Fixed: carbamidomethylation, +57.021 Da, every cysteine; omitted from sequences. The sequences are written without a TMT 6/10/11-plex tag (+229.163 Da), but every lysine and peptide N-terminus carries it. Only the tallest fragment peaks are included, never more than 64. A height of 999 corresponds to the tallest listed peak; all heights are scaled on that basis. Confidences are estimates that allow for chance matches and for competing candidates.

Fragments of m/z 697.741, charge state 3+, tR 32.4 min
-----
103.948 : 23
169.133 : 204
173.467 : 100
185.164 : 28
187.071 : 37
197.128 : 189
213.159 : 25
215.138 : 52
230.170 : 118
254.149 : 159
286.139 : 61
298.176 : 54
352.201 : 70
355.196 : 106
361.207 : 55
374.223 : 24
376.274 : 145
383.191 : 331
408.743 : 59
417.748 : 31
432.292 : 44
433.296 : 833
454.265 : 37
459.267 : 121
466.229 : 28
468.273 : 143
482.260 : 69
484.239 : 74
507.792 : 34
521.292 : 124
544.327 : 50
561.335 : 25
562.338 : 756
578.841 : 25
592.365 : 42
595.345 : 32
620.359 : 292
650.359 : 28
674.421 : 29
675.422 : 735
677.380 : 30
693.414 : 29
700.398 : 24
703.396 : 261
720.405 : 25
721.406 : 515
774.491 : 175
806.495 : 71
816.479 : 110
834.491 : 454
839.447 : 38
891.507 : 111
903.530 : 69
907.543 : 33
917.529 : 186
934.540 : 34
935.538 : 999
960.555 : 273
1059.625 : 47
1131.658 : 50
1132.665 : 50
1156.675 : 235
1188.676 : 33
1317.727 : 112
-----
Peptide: GSFVTITPVGEVLEGK (0.99)
Modified residues: only the fixed ones | Taxon: Chaetomium thermophilum | Neutral mass: 2090.201 Da
Fragment matches: 169.133 internal PV-CO, 185.164 internal VL-CO, 187.071 internal GE, 197.128 internal PV, 213.159 internal VL, 215.138 internal TI, 230.170 intact tag, 254.149 internal PVG, 286.139 internal VGE, 298.176 internal TPV, 355.196 internal TPVG, 374.223 b(2), 376.274 y(1), 383.191 internal PVGE, 433.296 y(2), 482.260 internal PVGEV, 521.292 b(3), 544.327 y(3)-H2O, 562.338 y(3), 578.841 y(9)++, 592.365 a(4), 595.345 internal PVGEVL, 620.359 b(4), 675.422 y(4), 693.414 a(5), 703.396 b(5)-H2O, 721.406 b(5), 774.491 y(5), 806.495 a(6), 816.479 b(6)-H2O, 834.491 b(6), 903.530 y(6), 907.543 a(7), 917.529 b(7)-H2O, 935.538 b(7), 960.555 y(7), 1059.625 y(8), 1131.658 b(9), 1132.665 b(9) iso1, 1156.675 y(9), 1188.676 b(10), 1317.727 b(11)

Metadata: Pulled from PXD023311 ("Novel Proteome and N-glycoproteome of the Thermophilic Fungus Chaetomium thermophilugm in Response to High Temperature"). The origin of the sample is Thermochaetoides thermophila. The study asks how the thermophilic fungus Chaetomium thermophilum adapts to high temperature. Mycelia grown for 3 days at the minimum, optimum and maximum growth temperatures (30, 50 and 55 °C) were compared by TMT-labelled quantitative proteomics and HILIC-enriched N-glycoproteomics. The sample: strain: CGMCC 3.17990; material: mycelium; medium: CCM medium; time: 3 days growth; temperature: 30, 50 and 55 °C mixed in one TMT set; fraction: 7. The digest was prepared with trypsin. Fragment spectra were generated by HCD and measured on Q Exactive Plus.